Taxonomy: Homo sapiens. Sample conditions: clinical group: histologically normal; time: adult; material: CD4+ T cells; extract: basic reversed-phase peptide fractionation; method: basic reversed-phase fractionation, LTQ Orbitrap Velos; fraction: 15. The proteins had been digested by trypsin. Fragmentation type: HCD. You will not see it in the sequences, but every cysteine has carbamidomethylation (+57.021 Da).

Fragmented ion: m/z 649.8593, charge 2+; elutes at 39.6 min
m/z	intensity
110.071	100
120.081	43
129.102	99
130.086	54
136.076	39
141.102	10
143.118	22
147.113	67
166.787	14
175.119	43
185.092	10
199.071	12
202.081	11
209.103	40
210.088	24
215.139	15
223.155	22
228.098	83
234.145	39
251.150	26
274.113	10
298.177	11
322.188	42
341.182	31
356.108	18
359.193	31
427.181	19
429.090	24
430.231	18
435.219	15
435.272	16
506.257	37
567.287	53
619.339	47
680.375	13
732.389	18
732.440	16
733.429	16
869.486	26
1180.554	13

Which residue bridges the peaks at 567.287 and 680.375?
Spacing 113.088 -> leucine or isoleucine (L/I), residue mass 113.084.

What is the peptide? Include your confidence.
1) [Carbamyl]-TTLAHIIASNSK [confident, 99%]

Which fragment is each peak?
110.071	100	immonium H
120.081	43	unknown
129.102	99	y1-H2O
130.086	54	y1-NH3
136.076	39	unknown
141.102	10	unknown
143.118	22	unknown
147.113	67	y1
166.787	14	unknown
175.119	43	unknown
185.092	10	unknown
199.071	12	unknown
202.081	11	internal-SN
209.103	40	internal-AH
210.088	24	unknown
215.139	15	internal-TL
223.155	22	internal-HI-CO
228.098	83	b2-H2O
234.145	39	y2
251.150	26	internal-HI
274.113	10	unknown
298.177	11	unknown
322.188	42	internal-LAH
341.182	31	b3-H2O
356.108	18	unknown
359.193	31	b3
427.181	19	unknown
429.090	24	unknown
430.231	18	b4
435.219	15	y4
435.272	16	internal-LAHI
506.257	37	y5
567.287	53	b5
619.339	47	y6
680.375	13	b6
732.389	18	unknown
732.440	16	unknown
733.429	16	unknown
869.486	26	y8
1180.554	13	unknown

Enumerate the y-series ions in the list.
y1, y2, y4, y5, y6 and y8.